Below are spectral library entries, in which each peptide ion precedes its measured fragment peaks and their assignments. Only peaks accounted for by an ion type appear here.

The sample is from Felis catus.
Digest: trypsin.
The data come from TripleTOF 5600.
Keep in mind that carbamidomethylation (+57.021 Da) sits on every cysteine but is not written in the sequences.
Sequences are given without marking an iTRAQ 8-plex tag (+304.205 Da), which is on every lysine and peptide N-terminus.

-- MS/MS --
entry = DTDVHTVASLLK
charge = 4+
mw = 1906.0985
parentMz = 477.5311
mz:110.072 ab:884 <imm H>
mz:173.130 ab:102 <int TV-28>
mz:201.125 ab:60 <int TV>
mz:237.134 ab:100 <int VH>
mz:239.116 ab:104 <int HT>
mz:305.215 ab:135 <cleaved tag>
mz:338.183 ab:67 <int VHT>
mz:420.239 ab:214 <b1>
mz:451.314 ab:729 <y1>
mz:487.248 ab:173 <b6^2>
mz:521.288 ab:75 <b2>
mz:527.771 ab:54 <b7-18^2>
mz:564.408 ab:86 <y2>
mz:636.323 ab:1000 <b3>
mz:707.391 ab:91 <a4>
mz:735.397 ab:514 <b4>
mz:872.442 ab:298 <b5>
mz:955.478 ab:382 <b6-18>
ID confidence: secure, 99%

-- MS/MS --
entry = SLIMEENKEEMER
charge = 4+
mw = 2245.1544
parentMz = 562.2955
mz:104.054 ab:146 <imm M>
mz:175.121 ab:293 <y1>
mz:392.241 ab:1000 <b1>
mz:477.325 ab:146 <a2>
mz:487.316 ab:358 <b2-18>
mz:505.329 ab:979 <b2>
mz:564.243 ab:215 <y4>
mz:618.404 ab:453 <b3>
mz:675.285 ab:138 <y5-18>
mz:693.298 ab:291 <y5>
mz:1368.653 ab:223 <y8>
mz:1497.707 ab:360 <y9>
mz:1628.749 ab:291 <y10>
ID confidence: secure, 99%

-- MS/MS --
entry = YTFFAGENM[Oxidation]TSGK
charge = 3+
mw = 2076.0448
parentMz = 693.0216
mz:136.077 ab:168 <imm Y>
mz:305.211 ab:400 <cleaved tag>
mz:451.311 ab:923 <y1>
mz:468.281 ab:449 <b1>
mz:508.338 ab:597 <y2>
mz:541.332 ab:105 <a2>
mz:551.313 ab:316 <b2-18>
mz:569.321 ab:364 <b2>
mz:595.368 ab:515 <y3>
mz:688.397 ab:200 <a3>
mz:696.416 ab:409 <y4>
mz:698.391 ab:119 <b3-18>
mz:716.383 ab:1000 <b3>
mz:863.464 ab:401 <b4>
mz:934.485 ab:258 <b5>
mz:1120.555 ab:208 <b7>
mz:1234.626 ab:103 <b8>
ID confidence: secure, 99%

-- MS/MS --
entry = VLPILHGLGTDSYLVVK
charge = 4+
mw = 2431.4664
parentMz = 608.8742
mz:110.071 ab:263 <imm H>
mz:136.075 ab:554 <imm Y>
mz:195.087 ab:88 <int HG>
mz:251.150 ab:80 <int LH>
mz:305.215 ab:215 <cleaved tag>
mz:308.172 ab:88 <int LHG>
mz:376.288 ab:96 <a1>
mz:404.281 ab:551 <b1>
mz:451.317 ab:1000 <y1>
mz:489.327 ab:135 <b6^2>
mz:489.376 ab:82 <a2>
mz:517.360 ab:350 <b2>
mz:550.378 ab:505 <y2>
mz:614.429 ab:80 <b3>
mz:631.394 ab:114 <int PILHGL>
mz:649.466 ab:174 <y3>
mz:727.498 ab:382 <b4>
mz:754.454 ab:104 <b12^2>
mz:840.586 ab:455 <b5>
mz:1204.786 ab:126 <b9>
mz:1287.821 ab:72 <b10-18>
mz:1402.835 ab:100 <b11-18>
mz:1420.840 ab:199 <b11>
mz:1489.897 ab:302 <b12-18>
mz:1652.917 ab:96 <b13-18>
ID confidence: secure, 99%

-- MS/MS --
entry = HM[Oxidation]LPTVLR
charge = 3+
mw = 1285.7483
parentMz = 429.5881
mz:110.071 ab:1000 <imm H>
mz:158.091 ab:173 <y1-17>
mz:171.115 ab:161 <int PT-28>
mz:175.121 ab:301 <y1>
mz:181.097 ab:262 <int PT-18>
mz:199.108 ab:243 <int PT>
mz:271.175 ab:161 <y2-17>
mz:280.168 ab:230 <int PTV-18>
mz:288.206 ab:115 <y2>
mz:295.159 ab:182 <b2^2>
mz:298.176 ab:114 <int PTV>
mz:305.212 ab:251 <cleaved tag>
mz:370.253 ab:94 <y3-17>
mz:387.273 ab:135 <y3>
mz:411.262 ab:86 <int LPTV>
mz:414.274 ab:225 <a1>
mz:442.272 ab:880 <b1>
mz:488.323 ab:346 <y4>
mz:567.357 ab:140 <y5-18>
mz:568.341 ab:151 <y5-17>
mz:585.378 ab:929 <y5>
mz:589.301 ab:73 <b2>
mz:698.448 ab:155 <y6>
mz:781.498 ab:125 <y7-64>
ID confidence: secure, 99%

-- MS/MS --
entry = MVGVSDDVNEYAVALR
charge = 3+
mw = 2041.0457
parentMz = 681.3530
mz:136.074 ab:550 <imm Y>
mz:175.121 ab:500 <y1>
mz:203.066 ab:213 <int SD>
mz:271.176 ab:266 <y2-17>
mz:342.213 ab:219 <y3-17>
mz:359.242 ab:316 <y3>
mz:408.263 ab:290 <a1>
mz:436.256 ab:863 <b1>
mz:458.315 ab:331 <y4>
mz:529.340 ab:590 <y5>
mz:535.319 ab:593 <b2>
mz:592.347 ab:1000 <b3>
mz:663.415 ab:449 <a4>
mz:691.403 ab:307 <b4>
mz:692.422 ab:427 <y6>
mz:803.455 ab:184 <y7-18>
mz:935.490 ab:331 <y8>
mz:1008.484 ab:687 <b7>
mz:1034.572 ab:172 <y9>
mz:1107.565 ab:202 <b8>
mz:1350.639 ab:189 <b10>
ID confidence: secure, 99%